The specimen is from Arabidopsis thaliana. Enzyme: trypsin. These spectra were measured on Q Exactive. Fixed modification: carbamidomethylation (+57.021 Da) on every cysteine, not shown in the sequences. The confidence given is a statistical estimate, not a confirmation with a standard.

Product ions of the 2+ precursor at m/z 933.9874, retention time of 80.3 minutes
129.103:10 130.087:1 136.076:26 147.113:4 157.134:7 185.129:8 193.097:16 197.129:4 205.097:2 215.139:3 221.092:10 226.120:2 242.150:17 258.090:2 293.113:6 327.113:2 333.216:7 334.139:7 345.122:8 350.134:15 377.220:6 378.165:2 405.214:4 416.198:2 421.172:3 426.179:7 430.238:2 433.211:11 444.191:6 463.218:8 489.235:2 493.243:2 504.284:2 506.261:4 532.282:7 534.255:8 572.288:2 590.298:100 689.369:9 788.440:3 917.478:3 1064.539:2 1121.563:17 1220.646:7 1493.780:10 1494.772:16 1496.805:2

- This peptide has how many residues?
  Peptide length = 17 residues.

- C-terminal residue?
  K, that is, lysine.

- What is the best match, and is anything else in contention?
  ALGYEIVGFEVVPCSVK 0.99

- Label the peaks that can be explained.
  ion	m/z
y1	147.11
y3	333.22
y4	493.24
y5	590.30
y6	689.37
y7	788.44
y8	917.48
y9	1064.54
y10	1121.56
y11	1220.65
b2	185.13
b3	242.15
b4	405.21
b5	534.26
y1-H2O	129.10
y1-NH3	130.09
y5-H2O	572.29
a2	157.13
a4	377.22
a5	506.26
internal-GY-CO	193.10
internal-VP	197.13
internal-GF	205.10
internal-GY	221.09
internal-PC	258.09
internal-YE	293.11
internal-PCS-H2O	327.11
internal-GFE	334.14
internal-PCS	345.12
internal-GYE	350.13
internal-VGFE	433.21
internal-VPCS	444.19
internal-LGYE	463.22
Imm-Y	136.08

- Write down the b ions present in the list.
  b2, b3, b4 and b5.

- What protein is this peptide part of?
  Transmembrane 9 superfamily member 12 (TMN12, F4JRE0), residues 202 to 218; the same sequence is also encoded elsewhere (other genes: 3).